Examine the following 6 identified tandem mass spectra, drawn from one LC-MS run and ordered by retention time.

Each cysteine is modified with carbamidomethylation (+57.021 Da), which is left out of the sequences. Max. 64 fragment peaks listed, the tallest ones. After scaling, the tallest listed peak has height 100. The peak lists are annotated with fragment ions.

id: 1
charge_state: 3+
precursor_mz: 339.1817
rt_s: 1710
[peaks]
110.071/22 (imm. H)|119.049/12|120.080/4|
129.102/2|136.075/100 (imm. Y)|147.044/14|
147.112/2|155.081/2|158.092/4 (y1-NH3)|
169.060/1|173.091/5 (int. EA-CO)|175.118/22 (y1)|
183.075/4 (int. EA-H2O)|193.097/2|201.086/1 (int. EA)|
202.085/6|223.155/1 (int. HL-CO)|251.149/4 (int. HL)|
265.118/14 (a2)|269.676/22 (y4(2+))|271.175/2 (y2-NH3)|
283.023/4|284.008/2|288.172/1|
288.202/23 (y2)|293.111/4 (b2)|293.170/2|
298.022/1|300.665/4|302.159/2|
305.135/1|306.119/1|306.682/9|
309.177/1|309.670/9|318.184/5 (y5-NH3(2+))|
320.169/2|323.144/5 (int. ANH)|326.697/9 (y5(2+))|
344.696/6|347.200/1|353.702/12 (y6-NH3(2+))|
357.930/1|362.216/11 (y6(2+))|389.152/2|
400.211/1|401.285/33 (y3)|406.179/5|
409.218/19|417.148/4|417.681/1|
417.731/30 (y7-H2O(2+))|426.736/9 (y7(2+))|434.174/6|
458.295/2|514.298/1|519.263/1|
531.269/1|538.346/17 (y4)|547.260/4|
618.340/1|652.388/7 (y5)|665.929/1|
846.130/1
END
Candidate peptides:
1. YEANHLIR, very high, 99%
Molecular formula: C45H70N14O13; Explained intensity: 72%; From protein: Kelch-like protein 28 (KLHL28, Q9NXS3)

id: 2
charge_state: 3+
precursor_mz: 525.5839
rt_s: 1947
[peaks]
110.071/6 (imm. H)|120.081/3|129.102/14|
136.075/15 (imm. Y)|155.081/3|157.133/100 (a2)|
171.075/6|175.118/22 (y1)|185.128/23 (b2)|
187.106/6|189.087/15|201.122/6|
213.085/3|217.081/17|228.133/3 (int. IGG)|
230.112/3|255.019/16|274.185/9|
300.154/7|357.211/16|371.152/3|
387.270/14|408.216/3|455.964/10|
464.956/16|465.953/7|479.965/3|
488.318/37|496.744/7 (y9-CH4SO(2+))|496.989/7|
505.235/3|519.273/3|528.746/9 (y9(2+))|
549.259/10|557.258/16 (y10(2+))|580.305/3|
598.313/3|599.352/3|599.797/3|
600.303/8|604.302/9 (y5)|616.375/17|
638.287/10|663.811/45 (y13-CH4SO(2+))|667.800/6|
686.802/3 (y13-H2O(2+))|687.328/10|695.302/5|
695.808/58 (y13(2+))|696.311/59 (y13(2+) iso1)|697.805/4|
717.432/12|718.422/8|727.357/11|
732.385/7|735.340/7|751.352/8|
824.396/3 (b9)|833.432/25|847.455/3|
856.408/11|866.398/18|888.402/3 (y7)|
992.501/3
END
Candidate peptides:
1. AIGGYGPAHM(ox)NSVER, very high, 99%
Molecular formula: C66H103N21O22S; Explained intensity: 47%; From protein: Kelch-like protein 28 (KLHL28, Q9NXS3)

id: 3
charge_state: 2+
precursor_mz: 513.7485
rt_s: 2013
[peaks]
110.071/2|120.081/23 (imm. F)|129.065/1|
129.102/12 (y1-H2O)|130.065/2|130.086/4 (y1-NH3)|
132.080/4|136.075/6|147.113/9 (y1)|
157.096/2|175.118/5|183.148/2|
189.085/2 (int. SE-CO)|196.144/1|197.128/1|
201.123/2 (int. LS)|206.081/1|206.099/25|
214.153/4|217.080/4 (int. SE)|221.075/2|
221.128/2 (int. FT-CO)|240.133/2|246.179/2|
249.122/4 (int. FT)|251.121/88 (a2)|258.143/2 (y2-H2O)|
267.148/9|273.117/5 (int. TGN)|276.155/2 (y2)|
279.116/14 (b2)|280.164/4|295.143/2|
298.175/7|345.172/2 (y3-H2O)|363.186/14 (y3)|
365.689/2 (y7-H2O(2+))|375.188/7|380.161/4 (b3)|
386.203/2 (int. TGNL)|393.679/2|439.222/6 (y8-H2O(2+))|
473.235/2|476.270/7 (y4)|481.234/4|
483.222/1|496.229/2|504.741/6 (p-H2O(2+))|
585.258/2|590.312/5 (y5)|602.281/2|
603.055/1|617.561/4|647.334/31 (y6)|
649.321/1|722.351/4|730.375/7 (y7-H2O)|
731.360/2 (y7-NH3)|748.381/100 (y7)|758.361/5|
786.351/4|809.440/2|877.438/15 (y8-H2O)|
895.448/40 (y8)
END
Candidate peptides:
1. MFTGNLSEK, very high, 99%
Molecular formula: C44H71N11O15S; Explained intensity: 76%; From protein: Kelch-like protein 28 (KLHL28, Q9NXS3)

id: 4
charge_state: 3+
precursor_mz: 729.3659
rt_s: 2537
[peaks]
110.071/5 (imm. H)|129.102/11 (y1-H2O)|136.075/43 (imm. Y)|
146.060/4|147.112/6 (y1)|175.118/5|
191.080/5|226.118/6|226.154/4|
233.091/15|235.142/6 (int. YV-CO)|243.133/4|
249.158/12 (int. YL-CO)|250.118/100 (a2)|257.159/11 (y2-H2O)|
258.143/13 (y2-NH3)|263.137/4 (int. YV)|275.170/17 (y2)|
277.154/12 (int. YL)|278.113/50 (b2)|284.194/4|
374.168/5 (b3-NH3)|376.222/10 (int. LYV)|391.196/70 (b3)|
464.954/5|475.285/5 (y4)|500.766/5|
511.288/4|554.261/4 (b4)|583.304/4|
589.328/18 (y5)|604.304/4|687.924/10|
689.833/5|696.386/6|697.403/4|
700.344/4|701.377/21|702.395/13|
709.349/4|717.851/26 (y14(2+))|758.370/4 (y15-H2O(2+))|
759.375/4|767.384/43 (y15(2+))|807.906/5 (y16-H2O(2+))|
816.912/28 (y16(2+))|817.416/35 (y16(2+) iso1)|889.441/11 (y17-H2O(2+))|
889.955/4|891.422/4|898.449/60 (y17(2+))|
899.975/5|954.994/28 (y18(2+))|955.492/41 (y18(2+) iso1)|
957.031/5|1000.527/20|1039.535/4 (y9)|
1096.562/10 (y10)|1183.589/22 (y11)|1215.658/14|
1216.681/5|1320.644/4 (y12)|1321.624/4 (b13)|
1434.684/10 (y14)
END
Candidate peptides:
1. NYLYVVGGHSGSSYLNTVQK, very high, 99%
Molecular formula: C98H148N26O31; Explained intensity: 79%; From protein: Kelch-like protein 28 (KLHL28, Q9NXS3)

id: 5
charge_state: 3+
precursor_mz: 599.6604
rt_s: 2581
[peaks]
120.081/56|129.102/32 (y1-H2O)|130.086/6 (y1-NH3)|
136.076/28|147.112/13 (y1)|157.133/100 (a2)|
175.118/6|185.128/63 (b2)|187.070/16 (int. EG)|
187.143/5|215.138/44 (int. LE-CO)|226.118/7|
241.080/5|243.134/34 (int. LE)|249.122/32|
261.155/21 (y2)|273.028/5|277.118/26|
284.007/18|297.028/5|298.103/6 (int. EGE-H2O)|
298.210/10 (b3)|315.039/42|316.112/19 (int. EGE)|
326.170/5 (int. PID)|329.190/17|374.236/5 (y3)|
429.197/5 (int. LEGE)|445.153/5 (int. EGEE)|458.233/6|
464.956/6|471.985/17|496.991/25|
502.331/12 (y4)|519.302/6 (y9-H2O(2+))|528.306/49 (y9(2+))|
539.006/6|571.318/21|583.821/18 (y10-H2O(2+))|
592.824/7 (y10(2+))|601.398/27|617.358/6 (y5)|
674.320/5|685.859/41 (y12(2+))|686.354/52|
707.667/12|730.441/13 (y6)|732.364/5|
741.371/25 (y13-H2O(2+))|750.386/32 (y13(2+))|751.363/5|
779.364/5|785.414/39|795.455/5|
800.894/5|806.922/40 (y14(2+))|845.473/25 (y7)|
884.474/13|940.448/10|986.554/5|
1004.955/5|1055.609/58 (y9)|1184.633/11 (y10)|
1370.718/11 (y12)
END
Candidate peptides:
1. AILEGEEPIDIDKINK, very high, 99%
Molecular formula: C79H133N19O28; Explained intensity: 58%; From protein: NudC domain-containing protein 3 (NUDCD3, Q8IVD9)

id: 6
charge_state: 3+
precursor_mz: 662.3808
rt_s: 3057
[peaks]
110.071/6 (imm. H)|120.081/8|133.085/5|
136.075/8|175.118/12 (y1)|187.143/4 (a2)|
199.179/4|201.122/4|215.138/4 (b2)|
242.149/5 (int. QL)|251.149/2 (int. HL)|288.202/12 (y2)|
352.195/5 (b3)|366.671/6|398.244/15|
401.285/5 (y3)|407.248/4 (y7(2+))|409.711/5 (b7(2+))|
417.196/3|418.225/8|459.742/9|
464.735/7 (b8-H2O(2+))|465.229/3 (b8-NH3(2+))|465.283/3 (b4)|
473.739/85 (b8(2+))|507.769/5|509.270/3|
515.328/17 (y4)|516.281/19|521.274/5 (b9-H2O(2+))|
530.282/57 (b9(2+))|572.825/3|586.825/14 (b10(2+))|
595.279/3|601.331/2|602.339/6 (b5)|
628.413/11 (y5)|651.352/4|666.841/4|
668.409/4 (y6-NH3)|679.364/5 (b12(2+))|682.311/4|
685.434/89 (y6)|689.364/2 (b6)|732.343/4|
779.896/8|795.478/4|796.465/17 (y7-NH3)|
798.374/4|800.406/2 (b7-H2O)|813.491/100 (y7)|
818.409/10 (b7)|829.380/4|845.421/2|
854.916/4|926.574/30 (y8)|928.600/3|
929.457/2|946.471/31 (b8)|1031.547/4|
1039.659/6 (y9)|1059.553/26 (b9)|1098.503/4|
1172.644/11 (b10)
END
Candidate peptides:
1. LTHLHSEQLLQGLNLLR, very high, 99%
Molecular formula: C88H149N27O25; Explained intensity: 79%; From protein: Kelch-like protein 28 (KLHL28, Q9NXS3)

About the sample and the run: Species of origin: Homo sapiens. For these spectra the fragmentation method was HCD.